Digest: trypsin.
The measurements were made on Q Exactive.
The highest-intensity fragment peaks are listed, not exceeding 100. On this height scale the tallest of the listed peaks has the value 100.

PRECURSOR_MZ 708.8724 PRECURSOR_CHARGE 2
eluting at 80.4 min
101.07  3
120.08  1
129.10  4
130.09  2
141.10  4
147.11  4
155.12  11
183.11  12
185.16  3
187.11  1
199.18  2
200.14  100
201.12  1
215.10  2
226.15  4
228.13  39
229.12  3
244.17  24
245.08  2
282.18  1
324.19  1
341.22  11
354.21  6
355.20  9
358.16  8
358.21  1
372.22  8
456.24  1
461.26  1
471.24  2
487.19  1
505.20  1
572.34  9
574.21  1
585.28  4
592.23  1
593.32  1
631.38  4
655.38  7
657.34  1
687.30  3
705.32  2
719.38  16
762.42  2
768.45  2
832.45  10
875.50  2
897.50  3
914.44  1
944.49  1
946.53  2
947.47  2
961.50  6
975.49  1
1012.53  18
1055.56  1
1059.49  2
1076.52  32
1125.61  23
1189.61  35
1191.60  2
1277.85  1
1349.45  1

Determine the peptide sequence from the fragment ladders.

Precursor m/z 708.8724, charge 2+, neutral mass 1415.730 Da.

Stepping through the y ions from the C-terminus, beginning from water plus a proton (19.018):
y1 147.11: +128.09 = K
y2 244.17: +97.06 = P
y3 372.22: +128.05 = Q
y5 572.34: +200.12 = a gap that could be L/I + S, or T + V
y6 719.38: +147.04 = M(+15.99)
y7 832.45: +113.07 = L/I
y8 961.50: +129.05 = E
y9 1076.52: +115.02 = D
y10 1189.61: +113.09 = L/I
What remains between the final y ion and the whole peptide (MH+)? 227.13 = a gap that could be A + R, or L/I + N, or Q + V

b ions, from the N-terminus, starting at a proton (1.007):
b2 228.13: +227.12 = a gap that could be A + R, or L/I + N, or Q + V
b3 341.22: +113.09 = L/I
b4 456.24: +115.02 = D
b5 585.28: +129.04 = E

Result: <gap 227.12>LDELM[Oxidation]<gap 200.12>QPK, incomplete where a mass is shown. Read L as L or I.

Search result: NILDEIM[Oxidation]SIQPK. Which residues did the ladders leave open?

NI accounts for the 227.12 gap (calc. 227.127).
SI accounts for the 200.12 gap (calc. 200.116).
Whole peptide: calculated 1415.733 Da, measured 1415.730.

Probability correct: 99%
Interpreted peaks:
101.07,imm Q
129.10,y1-H2O
130.09,y1-NH3
147.11,y1
183.11,int(SI-H2O)
200.14,a2
201.12,int(SI)
226.15,y2-H2O
228.13,b2
229.12,int(LD)
244.17,y2
245.08,int(DE)
324.19,b3-NH3
341.22,b3
354.21,y3-H2O
355.20,y3-NH3
358.16,int(LDE)
372.22,y3
456.24,b4
471.24,int(ILDE)
505.20,int(DEIM[Oxidation])
572.34,y5
585.28,b5
655.38,y6-CH4SO
719.38,y6
832.45,y7
897.50,y8-CH4SO
961.50,y8
1012.53,y9-CH4SO
1059.49,y9-NH3
1076.52,y9
1125.61,y10-CH4SO
1189.61,y10